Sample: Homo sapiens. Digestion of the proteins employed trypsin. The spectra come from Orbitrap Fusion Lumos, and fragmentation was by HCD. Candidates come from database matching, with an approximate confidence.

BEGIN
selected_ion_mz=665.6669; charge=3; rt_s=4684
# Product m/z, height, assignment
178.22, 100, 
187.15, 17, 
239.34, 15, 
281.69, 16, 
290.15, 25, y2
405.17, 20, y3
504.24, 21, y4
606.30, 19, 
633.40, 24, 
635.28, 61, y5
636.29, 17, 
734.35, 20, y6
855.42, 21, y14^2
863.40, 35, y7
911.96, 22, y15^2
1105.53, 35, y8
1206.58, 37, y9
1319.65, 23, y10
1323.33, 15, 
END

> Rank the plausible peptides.
ATIGADFLTK(+114.04)EVMVDDR (near certain)

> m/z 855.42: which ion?
The ion at m/z 855.42 is y14^2, corresponding to the last 14 residues (GADFLTKEVMVDDR), charge 2+.

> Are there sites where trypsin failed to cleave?
None present.

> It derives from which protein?
Ras-related protein Rab-7a (RAB7A, P51149), residues 39 to 55.